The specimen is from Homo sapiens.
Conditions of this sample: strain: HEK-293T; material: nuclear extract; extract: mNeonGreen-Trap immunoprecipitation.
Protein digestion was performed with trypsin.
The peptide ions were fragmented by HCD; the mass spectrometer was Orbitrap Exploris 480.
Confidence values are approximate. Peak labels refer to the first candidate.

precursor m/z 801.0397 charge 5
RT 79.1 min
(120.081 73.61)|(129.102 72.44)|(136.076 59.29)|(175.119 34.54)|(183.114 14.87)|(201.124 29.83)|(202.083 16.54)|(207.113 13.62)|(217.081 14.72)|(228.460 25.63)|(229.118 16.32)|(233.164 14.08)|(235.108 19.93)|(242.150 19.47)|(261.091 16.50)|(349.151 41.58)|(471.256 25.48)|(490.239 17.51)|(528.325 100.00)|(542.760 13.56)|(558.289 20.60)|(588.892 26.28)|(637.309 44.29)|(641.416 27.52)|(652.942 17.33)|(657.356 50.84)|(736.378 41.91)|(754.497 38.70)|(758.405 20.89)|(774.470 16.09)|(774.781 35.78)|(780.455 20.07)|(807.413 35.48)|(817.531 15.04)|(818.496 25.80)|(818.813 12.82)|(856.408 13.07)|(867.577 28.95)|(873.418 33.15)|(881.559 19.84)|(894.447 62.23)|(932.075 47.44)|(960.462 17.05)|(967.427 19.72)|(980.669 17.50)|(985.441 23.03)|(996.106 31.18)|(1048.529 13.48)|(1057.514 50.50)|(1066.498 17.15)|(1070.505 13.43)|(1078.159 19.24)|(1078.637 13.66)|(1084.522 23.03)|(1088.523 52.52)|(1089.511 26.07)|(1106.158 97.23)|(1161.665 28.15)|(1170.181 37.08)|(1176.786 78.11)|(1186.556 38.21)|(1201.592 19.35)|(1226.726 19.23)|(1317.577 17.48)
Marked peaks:
175.119	y1 +R
528.325	y4 +PQK
641.416	y5 +I
754.497	y6 +L
867.577	y7 +L
980.669	y8 +I
1176.786	y10 +PV
588.892	y10++
652.942	y11++ +K
817.531	y14++ +ETV
881.559	y15++ +Q
932.075	y16++ +T
996.106	y17++ +Q
1106.158	y19++ +GY
1170.181	y20++ +Q
780.455	y20+++
1226.726	y21++ +L
471.256	b4
558.289	b5 +S
657.356	b6 +V
758.405	b7 +T
873.418	b8 +D
960.462	b9 +S
1088.523	b10 +Q
1201.592	b11 +L
1161.665	y20-NH3++
856.408	b8-NH3
1070.505	b10-H2O
183.114	VT-H2O internal
201.124	VT internal
202.083	NS internal
207.113	SF-CO internal
217.081	TD internal
229.118	EV internal
235.108	SF internal
242.150	QL internal
349.151	NSF internal
120.081	imm. F
136.076	imm. Y
Peptide: KNEVSVTDSQLNSFLQGYQTQETVKPVILLIPQKR (confidence 0.99)
Modifications: none
Elemental formula: C178H294N48O56
Precursor mass error: -0.3 ppm
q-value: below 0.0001
Protein match: DNA polymerase theta (POLQ, O75417)
Organism: Homo sapiens
Precursor neutral mass: 4000.162 Da